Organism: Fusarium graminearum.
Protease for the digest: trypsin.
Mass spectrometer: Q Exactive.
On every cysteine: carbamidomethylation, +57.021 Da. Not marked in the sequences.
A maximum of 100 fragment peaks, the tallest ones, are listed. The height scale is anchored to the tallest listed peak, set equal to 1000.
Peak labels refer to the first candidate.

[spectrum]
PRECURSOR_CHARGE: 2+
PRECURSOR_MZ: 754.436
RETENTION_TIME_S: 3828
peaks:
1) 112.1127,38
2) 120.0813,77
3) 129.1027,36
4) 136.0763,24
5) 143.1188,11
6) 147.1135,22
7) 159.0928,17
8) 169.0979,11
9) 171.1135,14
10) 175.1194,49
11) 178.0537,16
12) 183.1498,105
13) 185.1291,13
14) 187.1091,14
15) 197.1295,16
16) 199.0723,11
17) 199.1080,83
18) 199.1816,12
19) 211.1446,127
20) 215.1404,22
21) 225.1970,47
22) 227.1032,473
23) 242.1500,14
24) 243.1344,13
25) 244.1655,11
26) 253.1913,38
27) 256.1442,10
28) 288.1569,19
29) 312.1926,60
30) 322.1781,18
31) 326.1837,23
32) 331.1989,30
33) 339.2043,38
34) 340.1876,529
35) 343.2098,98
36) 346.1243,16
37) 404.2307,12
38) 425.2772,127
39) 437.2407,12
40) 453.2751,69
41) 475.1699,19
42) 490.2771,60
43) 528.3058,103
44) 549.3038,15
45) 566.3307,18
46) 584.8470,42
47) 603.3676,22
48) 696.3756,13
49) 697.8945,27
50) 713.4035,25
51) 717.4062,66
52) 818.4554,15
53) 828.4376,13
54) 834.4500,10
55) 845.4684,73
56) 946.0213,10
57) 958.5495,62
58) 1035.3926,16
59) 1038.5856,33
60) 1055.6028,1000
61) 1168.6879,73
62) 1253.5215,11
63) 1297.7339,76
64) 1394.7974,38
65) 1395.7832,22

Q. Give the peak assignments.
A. [(175.1194, "y_1"), (343.2098, "y_3"), (490.2771, "y_4"), (603.3676, "y_5"), (717.4062, "y_6"), (845.4684, "y_7"), (958.5495, "y_8"), (1055.6028, "y_9"), (528.3058, "y_9++"), (1168.6879, "y_10"), (584.8470, "y_10++"), (1297.7339, "y_11"), (697.8945, "y_12++"), (211.1446, "b_2"), (340.1876, "b_3"), (453.2751, "b_4"), (326.1837, "y_3-NH3"), (828.4376, "y_7-NH3"), (1038.5856, "y_9-NH3"), (322.1781, "b_3-H2O"), (183.1498, "a_2"), (312.1926, "a_3"), (425.2772, "a_4"), (169.0979, "PA internal"), (199.1080, "PE-CO internal"), (215.1404, "EI-CO internal"), (227.1032, "PE internal"), (242.1500, "LQ internal"), (243.1344, "EI internal"), (339.2043, "PLQ internal"), (437.2407, "PEIP internal"), (566.3307, "PLQNL internal"), (713.4035, "PLQNLF internal"), (120.0813, "immonium F")]

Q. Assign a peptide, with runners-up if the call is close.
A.
- IPEIPLQNLFPAR, probability 0.99

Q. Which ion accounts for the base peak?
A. mz=1055.6028; ion=y_9; description=the last 9 residues (PLQNLFPAR), charge 1+